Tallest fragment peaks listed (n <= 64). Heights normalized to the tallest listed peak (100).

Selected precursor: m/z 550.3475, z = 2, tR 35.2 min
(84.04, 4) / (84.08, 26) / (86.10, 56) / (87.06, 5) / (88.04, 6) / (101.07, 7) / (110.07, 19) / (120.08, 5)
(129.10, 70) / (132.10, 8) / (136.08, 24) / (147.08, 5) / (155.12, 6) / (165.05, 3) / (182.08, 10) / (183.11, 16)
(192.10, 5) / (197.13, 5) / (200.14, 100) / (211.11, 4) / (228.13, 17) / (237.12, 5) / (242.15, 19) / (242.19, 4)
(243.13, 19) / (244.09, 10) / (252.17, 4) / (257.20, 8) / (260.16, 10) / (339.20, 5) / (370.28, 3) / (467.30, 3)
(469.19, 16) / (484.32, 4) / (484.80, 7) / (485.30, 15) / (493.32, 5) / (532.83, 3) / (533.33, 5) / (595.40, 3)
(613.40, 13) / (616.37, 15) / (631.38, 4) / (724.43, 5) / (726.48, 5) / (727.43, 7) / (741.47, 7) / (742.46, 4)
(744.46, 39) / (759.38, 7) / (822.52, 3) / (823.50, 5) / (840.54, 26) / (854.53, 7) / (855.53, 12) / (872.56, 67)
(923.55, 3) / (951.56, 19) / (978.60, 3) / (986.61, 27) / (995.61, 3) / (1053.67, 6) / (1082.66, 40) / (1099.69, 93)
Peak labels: y1 +L 132.10, y2 +Q 260.16, y5 +KLD 616.37, y6 +K 744.46, y7 +K 872.56, y8^2 +L 493.32, b2 +NL 228.13, b4 +KK 484.32, b7 +KLD 840.54, b8^2 +Q 484.80, y2-18 242.15, y2-17 243.13, y6-17 727.43, y7-17 855.53, b2-17 211.11, b3-17 339.20, b4-17 467.30, b5-17 595.40, b7-18 822.52, b7-17 823.50, b8-17 951.56, a1 87.06, a2 200.14, precursor 1099.69, int LK 242.19, int DQ 244.09, int KK 257.20, int LKK 370.28, imm. Q-17 84.04, imm. K-17 84.08, imm. L/I 86.10, imm. D 88.04, imm. Q 101.07
Suggested sequence: NLKKKLDQL, probability 0.99
PTMs: none | Elemental formula: C49H90N14O14 | Calculated mass: 1098.6761 Da | Bonds covered: 6 of 8 | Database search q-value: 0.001 | Protein: Regulation of nuclear pre-mRNA domain-containing protein 2 (RPRD2, Q5VT52) | Species: Homo sapiens | Observed mass: 1098.680 Da | Residues the ladder does not order: K5-D7

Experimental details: In terms of species, the sample is from Homo sapiens. Sample conditions: extract: MHC class I immunoprecipitated peptides. Proteolytic digestion was not part of the sample preparation. Tandem mass spectra were obtained on orbitrap.